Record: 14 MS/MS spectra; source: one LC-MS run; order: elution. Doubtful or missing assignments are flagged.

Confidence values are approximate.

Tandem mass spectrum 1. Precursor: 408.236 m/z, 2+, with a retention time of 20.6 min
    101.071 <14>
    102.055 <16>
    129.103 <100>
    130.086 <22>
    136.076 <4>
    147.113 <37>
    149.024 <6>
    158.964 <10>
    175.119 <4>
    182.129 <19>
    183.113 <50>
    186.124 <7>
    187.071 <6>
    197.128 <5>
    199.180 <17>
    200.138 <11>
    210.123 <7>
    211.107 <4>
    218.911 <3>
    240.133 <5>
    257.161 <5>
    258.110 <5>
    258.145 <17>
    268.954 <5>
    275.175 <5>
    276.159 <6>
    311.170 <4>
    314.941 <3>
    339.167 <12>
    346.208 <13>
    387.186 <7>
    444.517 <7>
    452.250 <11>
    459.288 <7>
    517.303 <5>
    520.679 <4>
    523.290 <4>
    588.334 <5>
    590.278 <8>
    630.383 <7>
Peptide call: QVELAQK
Assignment confidence: probable, 95%
Modifications: none
Chemical formula: C35H62N10O12
Explained intensity: 59%
Residues the ladder does not order: Q1-V2
Matched peaks:
129.103 y1-H2O
147.113 y1
130.086 y1-NH3
258.145 y2-NH3
102.055 immonium E
101.071 a1
346.208 y3
339.167 b3-H2O
200.138 a2
452.250 b4-H2O
459.288 y4
210.123 b2-H2O
275.175 y2
588.334 y5
257.161 y2-H2O
523.290 b5-H2O
211.107 b2-NH3

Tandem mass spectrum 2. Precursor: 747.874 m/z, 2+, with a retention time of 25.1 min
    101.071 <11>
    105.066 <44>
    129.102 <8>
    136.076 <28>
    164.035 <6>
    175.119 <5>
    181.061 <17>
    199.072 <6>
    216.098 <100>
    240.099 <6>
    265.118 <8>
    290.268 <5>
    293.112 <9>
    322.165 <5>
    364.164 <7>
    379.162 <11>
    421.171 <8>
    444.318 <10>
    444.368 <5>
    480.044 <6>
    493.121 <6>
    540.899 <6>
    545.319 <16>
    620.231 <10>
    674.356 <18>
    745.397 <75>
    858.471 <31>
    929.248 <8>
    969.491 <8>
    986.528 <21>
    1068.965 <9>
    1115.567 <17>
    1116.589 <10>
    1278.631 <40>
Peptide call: no confident match

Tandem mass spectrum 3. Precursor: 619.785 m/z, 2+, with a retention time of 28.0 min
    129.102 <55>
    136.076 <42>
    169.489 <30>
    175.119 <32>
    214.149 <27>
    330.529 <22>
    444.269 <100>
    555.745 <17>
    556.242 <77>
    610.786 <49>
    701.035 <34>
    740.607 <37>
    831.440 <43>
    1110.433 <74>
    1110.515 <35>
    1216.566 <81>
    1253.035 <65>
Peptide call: none found

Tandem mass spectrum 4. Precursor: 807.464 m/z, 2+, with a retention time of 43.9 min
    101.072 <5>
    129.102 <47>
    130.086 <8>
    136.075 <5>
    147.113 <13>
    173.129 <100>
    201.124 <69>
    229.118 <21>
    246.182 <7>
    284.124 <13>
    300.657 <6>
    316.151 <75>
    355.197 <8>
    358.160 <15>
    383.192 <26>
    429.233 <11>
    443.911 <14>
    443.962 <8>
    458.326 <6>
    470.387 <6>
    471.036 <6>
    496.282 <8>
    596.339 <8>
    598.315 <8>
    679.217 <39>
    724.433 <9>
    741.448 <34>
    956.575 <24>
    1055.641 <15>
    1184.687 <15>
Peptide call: unassigned
Some peaks fit a peptide that may have been co-isolated: TVDIEVSKPGEVIVK/2 at m/z 806.96, with y1 147.113, b2 201.124, y2 246.182, b3 316.151, b4 429.233, y7 741.448, y9 956.575, y10 1055.641, y11 1184.687

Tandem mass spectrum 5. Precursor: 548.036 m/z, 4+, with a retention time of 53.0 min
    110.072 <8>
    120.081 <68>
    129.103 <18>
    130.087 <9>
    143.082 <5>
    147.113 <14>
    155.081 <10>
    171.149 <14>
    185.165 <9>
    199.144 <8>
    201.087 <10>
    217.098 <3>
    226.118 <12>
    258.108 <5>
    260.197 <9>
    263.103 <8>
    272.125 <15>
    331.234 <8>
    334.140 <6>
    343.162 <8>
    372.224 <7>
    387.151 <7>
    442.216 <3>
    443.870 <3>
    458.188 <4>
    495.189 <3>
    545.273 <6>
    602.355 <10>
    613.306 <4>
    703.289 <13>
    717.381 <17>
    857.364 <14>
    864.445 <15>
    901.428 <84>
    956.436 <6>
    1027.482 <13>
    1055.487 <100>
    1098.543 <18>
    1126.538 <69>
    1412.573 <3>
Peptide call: not identified
Some peaks fit a peptide that may have been co-isolated: VVAHQHGGDPGAVVFDAAEAIK/4 at m/z 547.79, with y1 147.113, b2 199.144, y2 260.197, y3 331.234, y6 602.355, y7 717.381, y8 864.445, b9 901.428, b12 1126.538

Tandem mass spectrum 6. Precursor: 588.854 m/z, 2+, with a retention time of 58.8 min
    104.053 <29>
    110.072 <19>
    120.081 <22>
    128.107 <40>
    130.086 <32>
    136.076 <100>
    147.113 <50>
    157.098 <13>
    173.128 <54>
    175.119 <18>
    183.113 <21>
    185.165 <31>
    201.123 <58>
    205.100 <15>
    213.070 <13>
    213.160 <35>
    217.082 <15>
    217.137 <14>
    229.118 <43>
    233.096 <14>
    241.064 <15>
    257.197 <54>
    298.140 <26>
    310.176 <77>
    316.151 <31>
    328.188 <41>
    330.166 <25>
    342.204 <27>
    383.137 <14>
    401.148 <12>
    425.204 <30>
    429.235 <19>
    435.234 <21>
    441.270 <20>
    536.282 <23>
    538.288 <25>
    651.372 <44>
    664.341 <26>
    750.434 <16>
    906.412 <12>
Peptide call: ILGKNILDYK
Assignment confidence: likely, 75%
Competing matches: another sequence or form - unlikely, 25%
Matched peaks:
136.076 immonium Y
310.176 y2
147.113 y1
651.372 y5
130.086 y1-NH3
425.204 y3
342.204 int. ILD
538.288 y4

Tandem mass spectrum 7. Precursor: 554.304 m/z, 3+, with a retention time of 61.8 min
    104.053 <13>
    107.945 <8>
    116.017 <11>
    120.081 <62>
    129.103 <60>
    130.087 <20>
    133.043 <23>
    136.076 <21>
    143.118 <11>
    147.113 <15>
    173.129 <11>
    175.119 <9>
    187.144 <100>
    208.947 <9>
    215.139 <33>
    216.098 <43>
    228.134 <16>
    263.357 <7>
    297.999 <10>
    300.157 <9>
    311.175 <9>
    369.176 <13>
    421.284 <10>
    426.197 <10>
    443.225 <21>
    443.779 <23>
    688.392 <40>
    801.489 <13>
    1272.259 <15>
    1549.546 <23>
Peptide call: unidentified

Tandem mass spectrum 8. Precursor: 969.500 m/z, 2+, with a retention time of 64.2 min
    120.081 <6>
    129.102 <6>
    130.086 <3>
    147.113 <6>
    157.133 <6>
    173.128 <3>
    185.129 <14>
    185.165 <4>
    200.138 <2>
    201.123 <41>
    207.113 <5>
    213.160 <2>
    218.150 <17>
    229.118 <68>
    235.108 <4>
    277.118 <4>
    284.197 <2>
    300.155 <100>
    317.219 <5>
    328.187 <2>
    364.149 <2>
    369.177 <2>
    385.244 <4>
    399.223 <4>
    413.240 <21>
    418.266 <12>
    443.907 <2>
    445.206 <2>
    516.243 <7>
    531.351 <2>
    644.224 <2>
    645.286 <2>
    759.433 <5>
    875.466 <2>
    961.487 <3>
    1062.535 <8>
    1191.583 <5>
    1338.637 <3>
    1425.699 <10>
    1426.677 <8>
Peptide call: unassigned
Some peaks fit a peptide that may have been co-isolated: DIALVSFETSDNNITVAK/2 at m/z 969.00, with y1 147.113, y2 218.150, b2 229.118, b3 300.155, y3 317.219, b4 413.240, y4 418.266, y5 531.351, y7 759.433, y11 1191.583

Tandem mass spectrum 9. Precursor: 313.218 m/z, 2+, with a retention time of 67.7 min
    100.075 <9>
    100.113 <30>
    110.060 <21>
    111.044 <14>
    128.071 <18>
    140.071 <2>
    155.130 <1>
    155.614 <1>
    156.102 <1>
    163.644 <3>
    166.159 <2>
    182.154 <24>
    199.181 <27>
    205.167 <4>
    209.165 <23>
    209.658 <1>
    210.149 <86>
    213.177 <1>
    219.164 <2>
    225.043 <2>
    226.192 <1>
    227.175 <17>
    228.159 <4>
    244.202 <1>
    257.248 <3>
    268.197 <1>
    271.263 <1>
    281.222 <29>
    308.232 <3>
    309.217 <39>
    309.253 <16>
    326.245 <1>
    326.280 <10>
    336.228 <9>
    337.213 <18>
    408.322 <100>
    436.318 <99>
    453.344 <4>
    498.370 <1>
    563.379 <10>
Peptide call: none found

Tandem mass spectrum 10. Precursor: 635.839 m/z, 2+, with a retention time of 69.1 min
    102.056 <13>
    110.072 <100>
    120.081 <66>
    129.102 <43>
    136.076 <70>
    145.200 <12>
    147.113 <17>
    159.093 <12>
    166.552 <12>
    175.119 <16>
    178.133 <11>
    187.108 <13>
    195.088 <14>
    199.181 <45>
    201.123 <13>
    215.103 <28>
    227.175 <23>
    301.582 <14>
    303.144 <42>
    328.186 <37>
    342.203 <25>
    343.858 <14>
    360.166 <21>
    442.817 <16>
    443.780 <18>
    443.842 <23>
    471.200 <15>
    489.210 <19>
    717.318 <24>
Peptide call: VDIIILDEGHF
Assignment confidence: probable, 85%
Competing matches: VDIIILDDAHF - unlikely, 5%
Modifications: none
Chemical formula: C59H91N13O18
Explained intensity: 62%
Residues the ladder does not order: V1-D2, L6-D7, H10-F11
Matched peaks, taking the likeliest candidate:
110.072 immonium H
120.081 immonium F
199.181 int. II-CO
303.144 y2
328.186 b3
215.103 b2
342.203 int. DII
717.318 y6
227.175 int. II
360.166 y3
489.210 y4
471.200 y4-H2O
195.088 int. GH
187.108 a2
102.056 immonium E

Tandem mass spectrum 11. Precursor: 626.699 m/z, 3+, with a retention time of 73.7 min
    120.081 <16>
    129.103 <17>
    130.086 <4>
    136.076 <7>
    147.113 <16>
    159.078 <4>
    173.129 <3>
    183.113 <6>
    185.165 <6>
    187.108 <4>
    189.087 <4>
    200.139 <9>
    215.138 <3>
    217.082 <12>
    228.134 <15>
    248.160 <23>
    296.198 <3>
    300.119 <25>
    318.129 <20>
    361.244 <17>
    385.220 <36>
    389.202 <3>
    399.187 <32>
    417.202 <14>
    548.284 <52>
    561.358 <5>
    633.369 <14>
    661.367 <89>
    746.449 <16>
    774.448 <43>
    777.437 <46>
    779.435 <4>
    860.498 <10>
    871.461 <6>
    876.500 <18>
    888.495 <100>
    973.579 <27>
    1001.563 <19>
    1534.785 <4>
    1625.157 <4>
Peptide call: unassigned
Some peaks fit a peptide that may have been co-isolated: RIDYLLNLVSETVITK/3 at m/z 626.36, with y1 147.113, y2 248.160, y3 361.244, b3 385.220, b4 548.284, y5 561.358, b5 661.367, b6 774.448, y7 777.437, y8 876.500, b7 888.495

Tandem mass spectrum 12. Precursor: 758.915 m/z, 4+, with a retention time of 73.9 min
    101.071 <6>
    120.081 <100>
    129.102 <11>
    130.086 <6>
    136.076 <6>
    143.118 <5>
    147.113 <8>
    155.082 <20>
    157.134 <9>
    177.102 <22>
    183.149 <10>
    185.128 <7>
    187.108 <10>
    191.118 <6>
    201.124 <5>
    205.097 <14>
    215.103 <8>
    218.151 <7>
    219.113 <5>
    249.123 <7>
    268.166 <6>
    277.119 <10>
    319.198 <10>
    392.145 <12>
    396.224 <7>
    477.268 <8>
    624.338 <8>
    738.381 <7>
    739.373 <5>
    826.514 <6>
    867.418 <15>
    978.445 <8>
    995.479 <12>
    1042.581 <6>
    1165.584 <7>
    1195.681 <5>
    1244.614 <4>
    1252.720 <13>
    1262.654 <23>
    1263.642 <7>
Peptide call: unidentified
Some peaks fit a peptide that may have been co-isolated: GFFEDVSDLPGLQENFSATAK/3 at m/z 758.03, with y1 147.113, b2 205.097, y2 218.151, y3 319.198, y5 477.268, y6 624.338, y7 738.381, y8 867.418, y9 995.479, y11 1165.584

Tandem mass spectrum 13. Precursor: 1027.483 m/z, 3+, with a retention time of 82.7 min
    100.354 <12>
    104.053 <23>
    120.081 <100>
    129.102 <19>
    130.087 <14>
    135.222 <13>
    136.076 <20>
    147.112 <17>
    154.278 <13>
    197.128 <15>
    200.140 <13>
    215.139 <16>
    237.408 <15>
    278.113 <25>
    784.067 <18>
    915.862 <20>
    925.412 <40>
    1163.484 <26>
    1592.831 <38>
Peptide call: unassigned

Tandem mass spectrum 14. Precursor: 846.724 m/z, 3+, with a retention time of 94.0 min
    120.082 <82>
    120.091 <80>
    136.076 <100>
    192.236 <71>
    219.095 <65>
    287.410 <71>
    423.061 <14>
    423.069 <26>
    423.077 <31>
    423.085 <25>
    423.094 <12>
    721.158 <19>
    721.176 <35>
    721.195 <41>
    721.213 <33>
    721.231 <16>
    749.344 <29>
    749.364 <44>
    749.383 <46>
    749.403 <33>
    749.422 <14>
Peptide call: no confident match

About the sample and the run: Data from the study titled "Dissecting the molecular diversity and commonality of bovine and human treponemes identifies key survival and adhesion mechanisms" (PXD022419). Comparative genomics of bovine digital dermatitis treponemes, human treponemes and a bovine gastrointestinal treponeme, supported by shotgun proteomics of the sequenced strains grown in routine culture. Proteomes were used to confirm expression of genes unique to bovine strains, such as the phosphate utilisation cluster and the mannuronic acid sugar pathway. Enzyme used for proteolysis: trypsin. Analysis was carried out on Q Exactive.